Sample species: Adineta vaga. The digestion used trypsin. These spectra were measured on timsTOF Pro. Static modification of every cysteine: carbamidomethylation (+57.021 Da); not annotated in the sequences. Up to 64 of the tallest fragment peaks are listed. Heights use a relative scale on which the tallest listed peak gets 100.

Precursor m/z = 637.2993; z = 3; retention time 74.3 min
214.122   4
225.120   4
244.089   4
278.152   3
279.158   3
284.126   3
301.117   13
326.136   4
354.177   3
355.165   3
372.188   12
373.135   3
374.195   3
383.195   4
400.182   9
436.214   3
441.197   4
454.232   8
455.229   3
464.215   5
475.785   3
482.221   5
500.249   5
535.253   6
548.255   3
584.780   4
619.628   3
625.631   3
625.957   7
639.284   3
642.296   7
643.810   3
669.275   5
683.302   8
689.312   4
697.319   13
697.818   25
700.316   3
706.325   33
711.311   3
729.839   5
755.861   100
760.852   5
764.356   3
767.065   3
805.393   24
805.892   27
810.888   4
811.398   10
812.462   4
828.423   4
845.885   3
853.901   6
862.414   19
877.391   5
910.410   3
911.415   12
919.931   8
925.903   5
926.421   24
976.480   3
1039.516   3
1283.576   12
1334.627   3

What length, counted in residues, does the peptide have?
Number of residues: 16.

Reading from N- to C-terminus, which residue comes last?
Lysine, symbol K.

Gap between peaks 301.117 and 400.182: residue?
Subtraction gives 99.065, which matches the residue mass of valine (V) (99.068).

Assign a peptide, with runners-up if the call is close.
ADNVVQDEIDKFEEMK (confidence 99%)

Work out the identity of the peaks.
278.152 y(2)
301.117 b(3)
372.188 a(4)
373.135 int. QDE
400.182 b(4)
482.221 b(5)-NH3
584.780 y(9)^2
642.296 y(10)^2
683.302 y(5)
697.319 y(11)-H2O^2
697.818 y(11)-NH3^2
706.325 y(11)^2
755.861 y(12)^2
805.393 y(13)^2
805.892 y(13)^2 M+1
811.398 y(6)
853.901 y(14)-NH3^2
862.414 y(14)^2
911.415 y(15)-NH3^2
919.931 y(15)^2
926.421 y(7)
1039.516 y(8)
1283.576 y(10)

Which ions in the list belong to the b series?
b3 and b4.